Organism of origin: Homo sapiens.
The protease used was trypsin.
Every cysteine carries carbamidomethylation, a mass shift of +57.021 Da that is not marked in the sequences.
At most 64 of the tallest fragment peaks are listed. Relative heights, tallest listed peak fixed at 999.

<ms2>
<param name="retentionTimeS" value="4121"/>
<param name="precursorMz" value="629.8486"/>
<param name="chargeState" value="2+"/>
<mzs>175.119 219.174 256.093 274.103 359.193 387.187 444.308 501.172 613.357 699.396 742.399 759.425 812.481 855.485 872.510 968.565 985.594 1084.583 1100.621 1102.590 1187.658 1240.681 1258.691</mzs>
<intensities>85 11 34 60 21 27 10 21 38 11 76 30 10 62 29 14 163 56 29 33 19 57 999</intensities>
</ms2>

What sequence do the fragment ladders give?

Taking the precursor at m/z 629.8486 with its charge of 2+, we get a neutral mass of 1257.683 Da.

Starting from water plus a proton (19.018), the y series reads from the C-terminus:
y1 175.119: +156.101 = R
y3 444.308: +269.189 = a gap consistent with L/I + R
y5 759.425: +315.117 = a gap consistent with E + W
y6 872.510: +113.085 = L/I
y7 985.594: +113.084 = L/I
y8 1100.621: +115.027 = D
y9 1187.658: +87.037 = S
How far from the last y ion to MH+? 71.03 = A

b-ion series, N-terminus onward, starting at 1.007 (a proton):
b ion 274.103: +273.096 = a gap consistent with C(+57.02) + L/I, or S + W
b ion 387.187: +113.084 = L/I
b ion 1084.583: +697.396 = a gap that this step does not resolve
Interval from the last b ion to the full peptide (MH+ less H2O): 156.10 = R

What the steps support is ASDLL<gap 315.117><gap 269.189>R; they leave the rest open. Leu and Ile weigh the same, so both are written L.

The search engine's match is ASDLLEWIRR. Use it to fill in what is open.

315.117: EW, 315.122 by calculation
269.189: IR, 269.185 by calculation
Its calculated mass is 1257.683 Da, and the precursor gives 1257.683.

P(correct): 0.99
Peak annotations:
- y(1), 175.119
- y(3), 444.308
- y(5), 759.425
- y(6), 872.510
- y(7), 985.594
- y(8), 1100.621
- y(9), 1187.658
- b(3), 274.103
- b(4), 387.187
- b(9), 1084.583
- y(4)-NH3, 613.357
- y(5)-NH3, 742.399
- y(6)-NH3, 855.485
- y(7)-NH3, 968.565
- b(3)-H2O, 256.093
- a(4), 359.193
- parent, 1258.691